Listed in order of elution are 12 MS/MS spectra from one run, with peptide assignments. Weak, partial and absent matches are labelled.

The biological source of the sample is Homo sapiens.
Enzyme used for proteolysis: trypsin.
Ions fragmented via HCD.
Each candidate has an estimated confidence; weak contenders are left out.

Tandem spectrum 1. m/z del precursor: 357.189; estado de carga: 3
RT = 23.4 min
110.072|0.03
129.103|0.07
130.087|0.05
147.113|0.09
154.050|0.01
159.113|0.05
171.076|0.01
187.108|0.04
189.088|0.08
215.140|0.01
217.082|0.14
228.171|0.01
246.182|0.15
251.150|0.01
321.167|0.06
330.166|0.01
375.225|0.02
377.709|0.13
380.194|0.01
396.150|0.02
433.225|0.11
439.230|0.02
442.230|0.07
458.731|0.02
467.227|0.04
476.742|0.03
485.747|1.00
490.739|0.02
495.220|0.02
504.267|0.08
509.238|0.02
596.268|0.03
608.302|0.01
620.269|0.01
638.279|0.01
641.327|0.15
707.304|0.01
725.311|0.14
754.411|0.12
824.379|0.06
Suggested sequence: VSELHQ[+0.9840]EVK [high]
Mods: deamidation on Q6
Species: Homo sapiens
Fragment assignments:
| m/z | ion |
|---|---|
| 485.747 | y8++ |
| 641.327 | y5 |
| 246.182 | y2 |
| 217.082 | internal SE |
| 377.709 | y6++ |
| 754.411 | y6 |
| 433.225 | y7-H2O++ |
| 147.113 | y1 |
| 504.267 | y4 |
| 189.088 | internal SE-CO |
| 129.103 | y1-H2O |
| 442.230 | y7++ |
| 321.167 | y5++ |
| 824.379 | b7 |
| 130.087 | y1-NH3 |
| 159.113 | a2 |
| 467.227 | internal SELH |
| 187.108 | b2 |
| 476.742 | y8-H2O++ |
| 110.072 | immonium H |
| 509.238 | internal ELHQ[+0.9840] |
| 396.150 | internal HQ[+0.9840]E |
| 495.220 | internal HQ[+0.9840]EV |
| 375.225 | y3 |
| 251.150 | internal LH |
| 380.194 | internal ELH |
| 330.166 | internal SEL |
| 228.171 | y2-H2O |

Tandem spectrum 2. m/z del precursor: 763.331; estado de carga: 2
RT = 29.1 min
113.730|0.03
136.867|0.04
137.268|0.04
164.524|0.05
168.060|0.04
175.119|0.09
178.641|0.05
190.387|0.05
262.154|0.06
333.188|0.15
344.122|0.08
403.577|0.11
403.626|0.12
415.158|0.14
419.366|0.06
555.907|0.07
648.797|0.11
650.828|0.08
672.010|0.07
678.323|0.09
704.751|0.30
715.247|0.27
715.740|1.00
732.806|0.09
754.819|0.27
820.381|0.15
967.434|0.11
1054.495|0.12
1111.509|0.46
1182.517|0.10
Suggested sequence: NN[+0.9840]NAGSFDSEGVASR [low]; else N[+0.9840]NNAGSFDSEGVASR [low]
Species: Homo sapiens
Fragment assignments for the first candidate:
| m/z | ion |
|---|---|
| 1111.509 | y11 |
| 754.819 | p-NH3++ |
| 820.381 | y8 |
| 333.188 | y3 |
| 415.158 | b4 |
| 1054.495 | y10 |
| 967.434 | y9 |
| 648.797 | y13++ |
| 1182.517 | y12 |
| 175.119 | y1 |
| 344.122 | b3 |
| 262.154 | y2 |

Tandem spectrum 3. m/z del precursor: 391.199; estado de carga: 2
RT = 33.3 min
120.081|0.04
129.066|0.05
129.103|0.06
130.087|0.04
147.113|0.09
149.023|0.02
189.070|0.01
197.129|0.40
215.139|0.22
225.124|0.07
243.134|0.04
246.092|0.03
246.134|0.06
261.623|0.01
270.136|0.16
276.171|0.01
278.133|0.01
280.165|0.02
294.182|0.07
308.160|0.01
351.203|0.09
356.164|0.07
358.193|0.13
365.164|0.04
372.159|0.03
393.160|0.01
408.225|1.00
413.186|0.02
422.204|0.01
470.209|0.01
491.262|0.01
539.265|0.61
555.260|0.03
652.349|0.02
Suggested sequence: Q[+0.9840]IMGGFK [high]
Mods: deamidation on Q1
Species: Homo sapiens
Fragment assignments:
| m/z | ion |
|---|---|
| 408.225 | y4 |
| 539.265 | y5 |
| 215.139 | a2 |
| 270.136 | y5++ |
| 147.113 | y1 |
| 351.203 | y3 |
| 356.164 | b3-H2O |
| 225.124 | b2-H2O |
| 294.182 | y2 |
| 129.103 | y1-H2O |
| 243.134 | b2 |
| 130.087 | y1-NH3 |
| 120.081 | immonium F |
| 246.092 | internal MGG |
| 413.186 | b4-H2O |
| 652.349 | y6 |
| 261.623 | y5-NH3++ |
| 276.171 | y2-H2O |
| 189.070 | internal MG |
| 393.160 | internal MGGF |
| 470.209 | b5-H2O |

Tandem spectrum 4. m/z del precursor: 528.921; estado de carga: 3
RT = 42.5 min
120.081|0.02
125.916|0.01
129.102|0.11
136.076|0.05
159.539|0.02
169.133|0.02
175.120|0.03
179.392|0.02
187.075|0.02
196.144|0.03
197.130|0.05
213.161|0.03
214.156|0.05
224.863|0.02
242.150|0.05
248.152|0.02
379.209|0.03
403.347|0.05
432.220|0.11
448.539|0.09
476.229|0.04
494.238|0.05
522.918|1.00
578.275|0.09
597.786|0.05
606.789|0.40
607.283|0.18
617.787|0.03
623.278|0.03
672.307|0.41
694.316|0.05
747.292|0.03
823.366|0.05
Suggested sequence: KLMEYPAEEN[+0.9840]GFR [fairly high]
Mods: deamidation on N10
Species: Homo sapiens
Fragment assignments:
| m/z | ion |
|---|---|
| 522.918 | p-H2O+++ |
| 136.076 | immonium Y |
| 823.366 | y7 |
| 494.238 | y4 |
| 476.229 | y4-H2O |
| 623.278 | y5 |
| 379.209 | y3 |
| 175.120 | y1 |
| 120.081 | immonium F |

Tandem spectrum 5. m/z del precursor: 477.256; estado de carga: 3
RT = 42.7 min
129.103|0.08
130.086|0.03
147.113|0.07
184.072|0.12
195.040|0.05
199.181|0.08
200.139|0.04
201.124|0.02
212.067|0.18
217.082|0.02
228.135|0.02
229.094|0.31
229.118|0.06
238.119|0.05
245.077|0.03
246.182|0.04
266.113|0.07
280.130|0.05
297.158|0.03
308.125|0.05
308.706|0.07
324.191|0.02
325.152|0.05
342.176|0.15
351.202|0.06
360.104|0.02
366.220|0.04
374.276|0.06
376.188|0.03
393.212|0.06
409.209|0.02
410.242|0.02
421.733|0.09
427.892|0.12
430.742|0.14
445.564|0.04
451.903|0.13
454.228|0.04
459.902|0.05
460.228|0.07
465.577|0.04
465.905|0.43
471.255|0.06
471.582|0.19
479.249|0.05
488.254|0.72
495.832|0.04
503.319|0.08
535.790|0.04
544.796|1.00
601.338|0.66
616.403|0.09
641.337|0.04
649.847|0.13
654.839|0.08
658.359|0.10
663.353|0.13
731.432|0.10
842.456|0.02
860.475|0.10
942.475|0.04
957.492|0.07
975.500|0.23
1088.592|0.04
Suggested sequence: NNLLN[+0.9840]EDLEKVK [high]
Mods: deamidation on N5
Species: Homo sapiens
Fragment assignments:
| m/z | ion |
|---|---|
| 544.796 | y9++ |
| 488.254 | y8++ |
| 601.338 | y10++ |
| 229.094 | b2 |
| 975.500 | y8 |
| 471.582 | p-NH3+++ |
| 212.067 | b2-NH3 |
| 342.176 | b3 |
| 430.742 | y7++ |
| 649.847 | y11-NH3++ |
| 860.475 | y7 |
| 731.432 | y6 |
| 658.359 | y11++ |
| 421.733 | y7-H2O++ |
| 616.403 | y5 |
| 503.319 | y4 |
| 129.103 | y1-H2O |
| 308.706 | y5++ |
| 147.113 | y1 |
| 957.492 | y8-H2O |
| 374.276 | y3 |
| 471.255 | p-H2O+++ |
| 229.118 | internal LN[+0.9840] |
| 325.152 | b3-NH3 |
| 479.249 | y8-H2O++ |
| 535.790 | y9-H2O++ |
| 1088.592 | y9 |
| 366.220 | y6++ |
| 246.182 | y2 |
| 200.139 | internal NL-CO |
| 130.086 | y1-NH3 |
| 245.077 | internal N[+0.9840]E |
| 360.104 | internal N[+0.9840]ED |
| 201.124 | internal LN[+0.9840]-CO |
| 228.135 | internal NL |
| 842.456 | y7-H2O |
| 217.082 | internal N[+0.9840]E-CO |

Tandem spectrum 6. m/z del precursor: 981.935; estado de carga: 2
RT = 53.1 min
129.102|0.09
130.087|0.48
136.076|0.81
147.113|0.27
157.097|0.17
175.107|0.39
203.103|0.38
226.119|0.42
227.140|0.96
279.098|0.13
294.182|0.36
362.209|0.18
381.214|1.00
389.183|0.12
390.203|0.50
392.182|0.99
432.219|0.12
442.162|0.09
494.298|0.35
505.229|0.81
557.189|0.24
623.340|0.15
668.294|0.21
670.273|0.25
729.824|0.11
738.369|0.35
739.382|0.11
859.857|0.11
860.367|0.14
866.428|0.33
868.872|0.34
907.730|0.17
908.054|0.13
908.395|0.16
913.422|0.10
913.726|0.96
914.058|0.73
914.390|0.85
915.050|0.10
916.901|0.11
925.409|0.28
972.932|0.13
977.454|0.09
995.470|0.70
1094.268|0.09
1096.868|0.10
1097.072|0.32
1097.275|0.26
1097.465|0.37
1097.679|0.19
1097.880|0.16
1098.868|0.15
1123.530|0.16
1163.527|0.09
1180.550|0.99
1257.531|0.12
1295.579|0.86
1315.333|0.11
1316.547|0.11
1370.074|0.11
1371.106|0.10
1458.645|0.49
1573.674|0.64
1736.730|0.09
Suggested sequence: [+42.0106]-ALYDYDGQEQDELSFK [high]
Mods: acetylation on the N-terminus
Species: Homo sapiens
Fragment assignments:
| m/z | ion |
|---|---|
| 381.214 | y3 |
| 1180.550 | y10 |
| 392.182 | internal LYD |
| 227.140 | b2 |
| 1295.579 | y11 |
| 136.076 | immonium Y |
| 505.229 | b4 |
| 995.470 | y8 |
| 1573.674 | y13 |
| 390.203 | b3 |
| 1458.645 | y12 |
| 130.087 | y1-NH3 |
| 294.182 | y2 |
| 494.298 | y4 |
| 738.369 | y6 |
| 868.872 | y14++ |
| 866.428 | y7 |
| 925.409 | y15++ |
| 147.113 | y1 |
| 557.189 | internal YDYD |
| 668.294 | b5 |
| 362.209 | a3 |
| 1123.530 | y9 |
| 623.340 | y5 |
| 972.932 | p-H2O++ |
| 279.098 | internal YD |
| 729.824 | y12++ |
| 916.901 | y15-NH3++ |
| 859.857 | y14-H2O++ |
| 442.162 | internal YDY |
| 1163.527 | y10-NH3 |
| 129.102 | y1-H2O |
| 1736.730 | y14 |
| 977.454 | y8-H2O |

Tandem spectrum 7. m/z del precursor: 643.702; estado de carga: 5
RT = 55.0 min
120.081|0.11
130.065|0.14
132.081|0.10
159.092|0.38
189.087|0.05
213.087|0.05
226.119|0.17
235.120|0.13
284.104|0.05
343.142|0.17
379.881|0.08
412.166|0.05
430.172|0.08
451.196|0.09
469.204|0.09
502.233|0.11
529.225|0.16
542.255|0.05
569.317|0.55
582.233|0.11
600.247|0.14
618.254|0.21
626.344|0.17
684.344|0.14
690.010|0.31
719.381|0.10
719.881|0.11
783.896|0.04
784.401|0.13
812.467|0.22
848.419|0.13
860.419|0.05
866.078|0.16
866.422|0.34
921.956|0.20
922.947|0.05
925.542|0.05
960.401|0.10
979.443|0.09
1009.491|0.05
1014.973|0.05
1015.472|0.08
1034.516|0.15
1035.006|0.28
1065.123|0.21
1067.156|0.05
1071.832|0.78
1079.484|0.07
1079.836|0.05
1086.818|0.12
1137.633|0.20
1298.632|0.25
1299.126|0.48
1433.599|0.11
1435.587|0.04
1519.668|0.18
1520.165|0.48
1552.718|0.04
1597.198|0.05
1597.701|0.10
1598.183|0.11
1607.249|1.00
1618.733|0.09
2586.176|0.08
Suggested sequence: STSGPGMPMNWPQFEEWNPDLPHTTTKK with an M+1 precursor [fairly high]
Mods: none
Species: Homo sapiens
Fragment assignments:
| m/z | ion |
|---|---|
| 1607.249 | p++ |
| 1071.832 | p+++ |
| 569.317 | y10++ |
| 1299.126 | y21++ iso1 |
| 159.092 | immonium W |
| 690.010 | y17+++ |
| 1298.632 | y21++ |
| 812.467 | y7 |
| 618.254 | b7 |
| 921.956 | y15++ |
| 1137.633 | y10 |
| 626.344 | y11++ |
| 343.142 | internal PMN |
| 866.078 | y21+++ |
| 529.225 | internal PMNW |
| 1034.516 | y17++ |
| 600.247 | b7-H2O |
| 784.401 | y13++ iso1 |
| 848.419 | y14++ |
| 719.881 | y12++ iso1 |
| 120.081 | immonium F |
| 502.233 | internal PQFE |
| 960.401 | b10 |
| 719.381 | y12++ |
| 469.204 | b6-H2O |
| 379.881 | y10+++ |
| 430.172 | internal EWN |
| 925.542 | y8 |
| 189.087 | b2 |
| 783.896 | y13++ |

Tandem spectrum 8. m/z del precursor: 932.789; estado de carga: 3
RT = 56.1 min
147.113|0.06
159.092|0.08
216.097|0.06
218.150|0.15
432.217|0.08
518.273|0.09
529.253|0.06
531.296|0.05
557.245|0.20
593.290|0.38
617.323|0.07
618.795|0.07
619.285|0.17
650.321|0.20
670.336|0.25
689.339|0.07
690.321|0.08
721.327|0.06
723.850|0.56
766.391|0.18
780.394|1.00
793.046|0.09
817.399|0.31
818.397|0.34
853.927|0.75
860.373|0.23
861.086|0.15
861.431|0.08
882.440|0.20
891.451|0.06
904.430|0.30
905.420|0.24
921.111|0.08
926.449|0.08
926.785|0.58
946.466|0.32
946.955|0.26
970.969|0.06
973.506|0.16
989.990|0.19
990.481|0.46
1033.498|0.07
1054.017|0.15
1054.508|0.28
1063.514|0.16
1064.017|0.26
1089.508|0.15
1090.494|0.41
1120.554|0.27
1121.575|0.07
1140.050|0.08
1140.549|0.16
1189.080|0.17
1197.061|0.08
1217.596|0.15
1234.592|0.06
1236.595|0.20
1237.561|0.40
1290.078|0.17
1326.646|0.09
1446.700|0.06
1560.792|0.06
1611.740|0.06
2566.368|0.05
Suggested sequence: SGAFGHLFRPDNFIFGQSGAGN[+0.9840]NWAK [low]; else SGAFGHLFRPDNFIFGQ[+0.9840]SGAGNNWAK [low]
Species: Homo sapiens
Fragment assignments for the first candidate:
| m/z | ion |
|---|---|
| 780.394 | b14++ |
| 853.927 | b15++ |
| 926.785 | p-H2O+++ |
| 723.850 | b13++ |
| 990.481 | y18++ |
| 1090.494 | y11 |
| 1237.561 | y12 |
| 593.290 | b11++ |
| 946.466 | b17++ |
| 817.399 | b8 |
| 1120.554 | y20++ |
| 1064.017 | y19++ |
| 670.336 | b7 |
| 905.420 | y9 |
| 650.321 | b12++ |
| 557.245 | b6 |
| 882.440 | b16++ |
| 989.990 | b18++ |
| 1290.078 | b24++ |
| 1189.080 | y21++ |
| 619.285 | y12++ |
| 1140.549 | b22++ iso1 |
| 973.506 | b9 |
| 1054.017 | b20++ |
| 1217.596 | y22++ |
| 218.150 | y2 |
| 861.086 | y23+++ |
| 518.273 | y4 |
| 1326.646 | y24++ |
| 690.321 | y6 |
| 1197.061 | b23++ |
| 1140.050 | b22++ |
| 159.092 | immonium W |
| 1446.700 | b13 |
| 147.113 | y1 |
| 1611.740 | y15 |
| 529.253 | a6 |
| 216.097 | b3 |

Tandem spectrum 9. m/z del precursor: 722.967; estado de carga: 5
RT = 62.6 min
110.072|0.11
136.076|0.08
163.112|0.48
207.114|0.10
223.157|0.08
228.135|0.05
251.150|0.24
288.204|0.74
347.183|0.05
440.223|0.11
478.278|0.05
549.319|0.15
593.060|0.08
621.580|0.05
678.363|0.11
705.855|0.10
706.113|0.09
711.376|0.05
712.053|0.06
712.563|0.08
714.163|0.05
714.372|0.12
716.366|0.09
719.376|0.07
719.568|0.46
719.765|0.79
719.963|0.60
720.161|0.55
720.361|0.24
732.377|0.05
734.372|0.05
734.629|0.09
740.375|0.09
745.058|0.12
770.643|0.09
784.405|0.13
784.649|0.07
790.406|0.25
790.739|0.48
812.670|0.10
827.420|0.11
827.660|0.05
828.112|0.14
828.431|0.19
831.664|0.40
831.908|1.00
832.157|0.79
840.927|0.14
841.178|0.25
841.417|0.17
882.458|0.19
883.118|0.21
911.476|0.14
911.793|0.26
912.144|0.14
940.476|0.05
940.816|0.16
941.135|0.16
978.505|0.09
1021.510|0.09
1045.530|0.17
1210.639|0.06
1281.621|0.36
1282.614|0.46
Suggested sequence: HLNLAENSSYIHVYRELEQAIRGADAQEDLR [fairly high]
Mods: none
Species: Homo sapiens
Fragment assignments:
| m/z | ion |
|---|---|
| 719.765 | p-NH3^5 iso1 |
| 288.204 | y2 |
| 719.963 | p-NH3^5 iso2 |
| 720.161 | p-NH3^5 iso3 |
| 790.739 | y20+++ iso1 |
| 719.568 | p-NH3^5 |
| 790.406 | y20+++ |
| 251.150 | b2 |
| 882.458 | y22+++ |
| 549.319 | b5 |
| 911.476 | y23+++ |
| 828.112 | y21+++ |
| 440.223 | b8++ |
| 110.072 | immonium H |
| 678.363 | b6 |
| 1021.510 | y26+++ |
| 978.505 | y25+++ |
| 136.076 | immonium Y |
| 223.157 | a2 |
| 719.376 | p-H2O^5 |
| 478.278 | b4 |
| 347.183 | b3-H2O |
| 940.476 | y24+++ |

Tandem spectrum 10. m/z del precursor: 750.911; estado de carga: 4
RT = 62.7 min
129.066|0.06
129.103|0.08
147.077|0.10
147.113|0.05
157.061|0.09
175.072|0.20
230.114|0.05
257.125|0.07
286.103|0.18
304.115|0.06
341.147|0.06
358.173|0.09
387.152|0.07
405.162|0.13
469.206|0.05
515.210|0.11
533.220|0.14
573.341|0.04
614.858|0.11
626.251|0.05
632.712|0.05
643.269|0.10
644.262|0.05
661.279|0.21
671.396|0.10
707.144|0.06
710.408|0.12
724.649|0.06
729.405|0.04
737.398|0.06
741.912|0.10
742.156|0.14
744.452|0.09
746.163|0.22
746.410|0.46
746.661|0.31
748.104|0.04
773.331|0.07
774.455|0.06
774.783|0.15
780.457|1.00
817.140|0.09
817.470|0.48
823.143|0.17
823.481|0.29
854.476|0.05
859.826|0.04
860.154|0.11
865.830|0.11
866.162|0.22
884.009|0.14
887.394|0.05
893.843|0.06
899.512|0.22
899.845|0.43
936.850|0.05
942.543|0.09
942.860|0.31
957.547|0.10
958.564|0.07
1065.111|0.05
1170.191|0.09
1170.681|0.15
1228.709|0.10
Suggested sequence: SSETQQPLSFKPNTLIGTLNVHTVFLK with an M+1 precursor [fairly high]
Mods: none
Species: Homo sapiens
Fragment assignments:
| m/z | ion |
|---|---|
| 780.457 | y21+++ |
| 746.410 | p-NH3++++ |
| 899.845 | y24+++ iso1 |
| 746.661 | p-NH3++++ iso1 |
| 823.481 | y22+++ iso1 |
| 899.512 | y24+++ |
| 746.163 | p-H2O++++ |
| 866.162 | y23+++ iso1 |
| 661.279 | b6 |
| 175.072 | b2 |
| 286.103 | b3-H2O |
| 823.143 | y22+++ |
| 533.220 | b5 |
| 884.009 | y16++ |
| 405.162 | b4 |
| 710.408 | y19+++ |
| 865.830 | y23+++ |
| 515.210 | b5-H2O |
| 614.858 | y11++ |
| 643.269 | b6-H2O |
| 957.547 | y8 |
| 1228.709 | y11 |
| 671.396 | y12++ |
| 147.077 | a2 |
| 157.061 | b2-H2O |
| 358.173 | internal TQQ |
| 1170.191 | y21++ |
| 129.103 | y1-H2O |
| 387.152 | b4-H2O |
| 257.125 | internal QQ |
| 304.115 | b3 |
| 707.144 | y25++++ |
| 230.114 | internal TQ |
| 147.113 | y1 |
| 1065.111 | y19++ |
| 573.341 | internal PLSFK |
| 748.104 | y20+++ |

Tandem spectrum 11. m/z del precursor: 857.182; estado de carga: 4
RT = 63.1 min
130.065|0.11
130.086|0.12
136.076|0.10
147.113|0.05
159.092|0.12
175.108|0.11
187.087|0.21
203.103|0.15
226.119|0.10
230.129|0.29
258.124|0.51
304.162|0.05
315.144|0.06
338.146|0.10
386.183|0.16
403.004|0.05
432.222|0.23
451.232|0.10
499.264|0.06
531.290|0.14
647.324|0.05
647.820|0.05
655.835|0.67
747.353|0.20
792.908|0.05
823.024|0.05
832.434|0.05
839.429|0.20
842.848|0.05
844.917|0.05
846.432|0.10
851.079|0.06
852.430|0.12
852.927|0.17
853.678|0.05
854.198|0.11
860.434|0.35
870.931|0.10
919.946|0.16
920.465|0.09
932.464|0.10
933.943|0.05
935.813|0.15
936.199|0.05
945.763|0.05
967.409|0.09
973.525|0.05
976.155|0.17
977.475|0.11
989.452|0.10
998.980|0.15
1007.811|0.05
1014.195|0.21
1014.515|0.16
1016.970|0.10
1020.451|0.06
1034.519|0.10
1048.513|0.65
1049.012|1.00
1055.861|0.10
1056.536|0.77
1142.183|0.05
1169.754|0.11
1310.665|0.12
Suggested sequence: AWGAIMTEADKVSELHQEVKNNLLNEDLEK with an M+1 precursor [fairly high]
Mods: none
Species: Homo sapiens
Fragment assignments:
| m/z | ion |
|---|---|
| 1049.012 | b19++ iso1 |
| 1056.536 | y28+++ |
| 1048.513 | b19++ |
| 258.124 | b2 |
| 860.434 | y7 |
| 230.129 | a2 |
| 747.353 | y6 |
| 976.155 | y25+++ |
| 386.183 | b4 |
| 998.980 | b18++ |
| 130.086 | y1-NH3 |
| 159.092 | immonium W |
| 852.430 | p-H2O++++ |
| 315.144 | b3 |
| 499.264 | b5 |
| 973.525 | y8 |
| 147.113 | y1 |

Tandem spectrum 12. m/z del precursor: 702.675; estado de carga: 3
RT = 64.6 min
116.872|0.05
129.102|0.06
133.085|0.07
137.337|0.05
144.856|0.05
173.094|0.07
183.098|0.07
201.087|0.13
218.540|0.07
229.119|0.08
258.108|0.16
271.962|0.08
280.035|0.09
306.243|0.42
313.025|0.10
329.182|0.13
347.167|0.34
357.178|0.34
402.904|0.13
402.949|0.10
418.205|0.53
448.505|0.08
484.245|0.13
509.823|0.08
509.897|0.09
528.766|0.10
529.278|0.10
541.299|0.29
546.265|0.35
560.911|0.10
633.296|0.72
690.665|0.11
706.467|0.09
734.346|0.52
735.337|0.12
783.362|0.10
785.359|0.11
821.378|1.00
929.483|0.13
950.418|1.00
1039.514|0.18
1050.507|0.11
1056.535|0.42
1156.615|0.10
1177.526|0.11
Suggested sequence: AEGVALTNATGAVESTSQAGDR with an M+1 precursor [fairly high]
Mods: none
Species: Homo sapiens
Fragment assignments:
| m/z | ion |
|---|---|
| 821.378 | y8 |
| 950.418 | y9 |
| 633.296 | y6 |
| 418.205 | y4 |
| 734.346 | y7 |
| 1056.535 | b12 |
| 546.265 | y5 |
| 347.167 | y3 |
| 357.178 | b4 |
| 541.299 | b6 |
| 1039.514 | b12-NH3 |
| 258.108 | b3 |
| 201.087 | b2 |
| 329.182 | a4 |
| 229.119 | internal VE |
| 173.094 | a2 |